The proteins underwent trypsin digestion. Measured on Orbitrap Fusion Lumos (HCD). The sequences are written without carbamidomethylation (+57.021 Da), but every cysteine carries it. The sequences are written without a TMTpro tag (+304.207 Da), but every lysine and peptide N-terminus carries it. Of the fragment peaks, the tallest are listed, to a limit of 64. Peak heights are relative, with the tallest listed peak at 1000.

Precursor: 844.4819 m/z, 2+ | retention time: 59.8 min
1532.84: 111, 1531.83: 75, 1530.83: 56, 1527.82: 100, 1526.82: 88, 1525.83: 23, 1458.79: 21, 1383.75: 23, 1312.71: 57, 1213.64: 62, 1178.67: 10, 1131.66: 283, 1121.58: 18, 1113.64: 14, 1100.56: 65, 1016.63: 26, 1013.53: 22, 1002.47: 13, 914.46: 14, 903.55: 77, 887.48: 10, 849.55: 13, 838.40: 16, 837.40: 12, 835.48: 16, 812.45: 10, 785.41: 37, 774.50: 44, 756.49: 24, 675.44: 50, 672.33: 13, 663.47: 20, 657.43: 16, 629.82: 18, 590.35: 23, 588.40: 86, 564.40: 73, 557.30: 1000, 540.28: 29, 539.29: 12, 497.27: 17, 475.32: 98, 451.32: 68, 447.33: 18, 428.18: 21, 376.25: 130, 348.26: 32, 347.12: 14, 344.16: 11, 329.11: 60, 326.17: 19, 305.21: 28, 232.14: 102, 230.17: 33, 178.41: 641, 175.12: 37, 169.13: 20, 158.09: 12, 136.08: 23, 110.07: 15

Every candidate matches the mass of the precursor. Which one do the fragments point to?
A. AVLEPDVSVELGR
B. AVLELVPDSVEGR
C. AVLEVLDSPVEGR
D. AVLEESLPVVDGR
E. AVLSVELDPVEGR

Answer E: AVLSVELDPVEGR. Looking at matched b and y ions, we get 8 for A, 8 for B, 10 for C, 8 for D and 18 for E.

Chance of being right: 99%
Labelled peaks: 175.12 (y1), 232.14 (y2), 557.30 (y5), 672.33 (y6), 785.41 (y7), 914.46 (y8), 1013.53 (y9), 1100.56 (y10), 1213.64 (y11), 1312.71 (y12), 376.25 (b1), 475.32 (b2), 588.40 (b3), 675.44 (b4), 774.50 (b5), 903.55 (b6), 1016.63 (b7), 1131.66 (b8), 158.09 (y1-NH3), 344.16 (y3-NH3), 539.29 (y5-H2O), 540.28 (y5-NH3), 657.43 (b4-H2O), 756.49 (b5-H2O), 1113.64 (b8-H2O), 348.26 (a1), 447.33 (a2), 835.48 (parent-H2O²⁺), 326.17 (internal-LDP), 305.21 (intact tag)